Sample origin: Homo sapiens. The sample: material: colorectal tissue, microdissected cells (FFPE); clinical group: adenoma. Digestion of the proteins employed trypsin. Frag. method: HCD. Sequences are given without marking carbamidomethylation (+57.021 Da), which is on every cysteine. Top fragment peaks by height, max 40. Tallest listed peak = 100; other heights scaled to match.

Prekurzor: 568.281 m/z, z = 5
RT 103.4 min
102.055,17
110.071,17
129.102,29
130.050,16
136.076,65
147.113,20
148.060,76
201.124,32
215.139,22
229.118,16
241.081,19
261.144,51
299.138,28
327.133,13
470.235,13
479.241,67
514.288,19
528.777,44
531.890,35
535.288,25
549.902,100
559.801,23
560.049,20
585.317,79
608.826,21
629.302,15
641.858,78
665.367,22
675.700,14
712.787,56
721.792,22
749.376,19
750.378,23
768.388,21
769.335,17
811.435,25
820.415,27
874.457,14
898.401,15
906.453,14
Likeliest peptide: QEGDDGPDVRGGSGDILLVHATETDRK
Reliability: 0.90
Elemental formula: C116H189N37O46; Share of listed intensity explained: 42%; Cleavages seen: 8 of 26; Protein: Rap guanine nucleotide exchange factor 1 (RAPGEF1, Q13905); Organism: Homo sapiens; Stretches of unproven order: Q1-D15, T22-R26
Identified fragments: [(102.055, "imm E"), (110.071, "imm H"), (129.102, "y1-18"), (147.113, "y1"), (241.081, "b2-17"), (470.235, "y8-18^2+"), (479.241, "y8^2+"), (528.777, "y9^2+"), (585.317, "y10^2+"), (641.858, "y11^2+"), (712.787, "b15-18^2+"), (721.792, "b15^2+"), (749.376, "y6"), (769.335, "b16-18^2+"), (820.415, "y7")]